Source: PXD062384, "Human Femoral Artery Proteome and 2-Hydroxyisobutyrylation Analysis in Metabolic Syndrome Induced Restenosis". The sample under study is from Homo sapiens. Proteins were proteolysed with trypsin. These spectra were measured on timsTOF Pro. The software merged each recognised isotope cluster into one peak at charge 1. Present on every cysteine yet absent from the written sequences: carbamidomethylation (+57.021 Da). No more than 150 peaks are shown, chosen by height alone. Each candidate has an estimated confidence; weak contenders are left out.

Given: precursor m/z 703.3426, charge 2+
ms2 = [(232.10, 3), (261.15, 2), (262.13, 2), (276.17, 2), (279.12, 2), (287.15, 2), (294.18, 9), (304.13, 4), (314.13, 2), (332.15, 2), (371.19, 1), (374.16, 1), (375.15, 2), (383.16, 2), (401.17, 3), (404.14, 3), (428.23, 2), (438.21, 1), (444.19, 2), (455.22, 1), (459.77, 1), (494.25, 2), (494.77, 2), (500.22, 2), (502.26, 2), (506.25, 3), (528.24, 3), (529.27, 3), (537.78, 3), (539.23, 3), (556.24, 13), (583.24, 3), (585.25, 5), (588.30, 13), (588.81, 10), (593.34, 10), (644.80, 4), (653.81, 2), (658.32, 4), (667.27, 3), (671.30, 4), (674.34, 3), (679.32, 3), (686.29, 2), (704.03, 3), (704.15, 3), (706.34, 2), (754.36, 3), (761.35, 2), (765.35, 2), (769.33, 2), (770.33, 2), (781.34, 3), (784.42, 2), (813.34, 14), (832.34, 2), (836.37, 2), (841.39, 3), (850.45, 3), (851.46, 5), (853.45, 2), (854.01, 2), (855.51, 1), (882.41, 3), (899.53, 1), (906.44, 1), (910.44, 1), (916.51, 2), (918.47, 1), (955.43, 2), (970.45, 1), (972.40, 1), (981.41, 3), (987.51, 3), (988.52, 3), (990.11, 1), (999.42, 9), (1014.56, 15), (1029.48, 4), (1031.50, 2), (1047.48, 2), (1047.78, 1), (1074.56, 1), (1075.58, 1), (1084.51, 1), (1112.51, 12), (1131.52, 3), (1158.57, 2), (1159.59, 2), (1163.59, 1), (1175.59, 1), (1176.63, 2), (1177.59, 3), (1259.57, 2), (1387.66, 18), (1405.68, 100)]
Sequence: TETSHEQWLFK
Confidence: 99%
PTMs: none | Chemical formula: C64H92N16O20 | Calculated monoisotopic mass: 1404.6674 Da | Precursor error: +2.3 ppm | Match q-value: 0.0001 | Protein match: Filamin A-interacting protein 1-like (FILIP1L, Q4L180) | Protein positions: 693-703 | Protein's organism: Homo sapiens | Neutral mass: 1404.671 Da | Residues whose order the peaks leave open: T1-E2, E6-Q7
Interpreted peaks:
294.18	y2
314.13	b3-H2O
332.15	b3
401.17	b4-H2O
444.19	int EQW
494.25	y7 2+
500.22	b8 2+
529.27	y8-NH3 2+
537.78	y8 2+
556.24	b5
588.30	y9 2+
593.34	y4
667.27	b6-H2O
813.34	b7
850.45	y6
981.41	b8-H2O
987.51	y7
988.52	y7 M+1
999.42	b8
1074.56	y8
1084.51	a9
1112.51	b9
1158.57	y9-NH3
1175.59	y9
1259.57	b10
1405.68	prec